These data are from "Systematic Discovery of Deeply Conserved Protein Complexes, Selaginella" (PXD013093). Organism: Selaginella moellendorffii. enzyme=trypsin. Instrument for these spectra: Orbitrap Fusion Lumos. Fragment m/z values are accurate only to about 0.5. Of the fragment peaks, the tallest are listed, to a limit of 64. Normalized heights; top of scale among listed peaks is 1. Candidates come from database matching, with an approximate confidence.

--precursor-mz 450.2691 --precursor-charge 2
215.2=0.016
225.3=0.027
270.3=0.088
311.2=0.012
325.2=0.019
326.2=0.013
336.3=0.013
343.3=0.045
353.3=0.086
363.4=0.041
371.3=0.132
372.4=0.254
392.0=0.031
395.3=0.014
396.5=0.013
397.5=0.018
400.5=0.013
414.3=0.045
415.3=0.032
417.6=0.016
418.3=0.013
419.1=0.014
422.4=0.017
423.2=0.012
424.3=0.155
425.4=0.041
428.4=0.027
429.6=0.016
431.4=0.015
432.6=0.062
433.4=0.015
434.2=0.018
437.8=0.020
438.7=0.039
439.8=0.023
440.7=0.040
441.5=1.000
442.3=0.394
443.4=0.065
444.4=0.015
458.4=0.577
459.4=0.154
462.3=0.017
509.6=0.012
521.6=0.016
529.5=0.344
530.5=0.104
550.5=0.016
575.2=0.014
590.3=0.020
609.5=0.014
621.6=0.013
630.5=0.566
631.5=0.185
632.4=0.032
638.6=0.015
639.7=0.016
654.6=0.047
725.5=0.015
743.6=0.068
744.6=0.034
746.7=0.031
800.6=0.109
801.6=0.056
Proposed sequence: VGLTAPVSR (confidence 99%)
Chemical formula: C39H70N12O12 | Calculated mass: 898.5236 Da | Share of listed intensity explained: 73% | Backbone bonds with an ion: 5 of 8 | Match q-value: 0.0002 | Protein's organism: Selaginella moellendorffii | Stretches of unproven order: P6-R9
Explained peaks: 458.4 = y4, 529.5 = y5, 630.5 = y6, 743.6 = y7, 372.4 = y7(2+), 800.6 = y8, 270.3 = b3, 371.3 = b4, 353.3 = b4-H2O, 424.3 = b5-H2O, 441.5 = precursor-H2O(2+), 425.4 = b5-H2O iso1, 459.4 = y4 iso1, 530.5 = y5 iso1, 631.5 = y6 iso1, 744.6 = y7 iso1, 801.6 = y8 iso1